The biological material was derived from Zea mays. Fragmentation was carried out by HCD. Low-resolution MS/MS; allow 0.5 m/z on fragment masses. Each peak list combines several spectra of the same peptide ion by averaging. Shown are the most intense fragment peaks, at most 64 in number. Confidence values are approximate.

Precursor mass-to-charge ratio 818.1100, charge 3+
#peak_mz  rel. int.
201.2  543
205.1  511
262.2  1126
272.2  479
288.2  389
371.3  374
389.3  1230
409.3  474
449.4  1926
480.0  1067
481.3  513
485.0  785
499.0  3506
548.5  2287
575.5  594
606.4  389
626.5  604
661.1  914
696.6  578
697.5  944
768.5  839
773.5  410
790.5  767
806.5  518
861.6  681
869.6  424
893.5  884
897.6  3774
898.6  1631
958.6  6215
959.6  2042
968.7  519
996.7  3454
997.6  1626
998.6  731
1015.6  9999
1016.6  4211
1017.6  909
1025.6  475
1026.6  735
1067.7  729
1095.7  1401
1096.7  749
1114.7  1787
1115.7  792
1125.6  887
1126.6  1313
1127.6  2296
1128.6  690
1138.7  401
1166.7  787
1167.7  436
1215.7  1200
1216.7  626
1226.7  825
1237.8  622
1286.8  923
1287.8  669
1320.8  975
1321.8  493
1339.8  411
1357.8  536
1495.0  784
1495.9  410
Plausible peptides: {"LREAGVAAEVVAATVGPAQSADTLR": "99%"}
Mods: none; Formula: C104H178N32O36; Calculated monoisotopic mass: 2451.3082 Da; Intensity explained: 78%; Cleavages seen: 16 of 24; Order not shown by the fragments: L1-V6, Q19-S20, A21-D22, L24-R25
Ion assignments: 288.2 [y2]; 389.3 [y3]; 575.5 [y5]; 790.5 [y7]; 861.6 [y8]; 958.6 [y9]; 480.0 [y9++]; 1015.6 [y10]; 1114.7 [y11]; 1215.7 [y12]; 1286.8 [y13]; 1357.8 [y14]; 626.5 [b6]; 697.5 [b7]; 768.5 [b8]; 897.6 [b9]; 449.4 [b9++]; 996.7 [b10]; 499.0 [b10++]; 1095.7 [b11]; 548.5 [b11++]; 1166.7 [b12]; 1237.8 [b13]; 1495.0 [b16]; 773.5 [y7-NH3]; 1339.8 [y14-H2O]; 1320.8 [b14-H2O]; 661.1 [b14-H2O++]; 968.7 [a10]; 1067.7 [a11]; 898.6 [b9 isotope]; 959.6 [y9 isotope]; 997.6 [b10 isotope]; 1016.6 [y10 isotope]; 1115.7 [y11 isotope]; 1167.7 [b12 isotope]; 1216.7 [y12 isotope]; 1287.8 [y13 isotope]; 1495.9 [b16 isotope]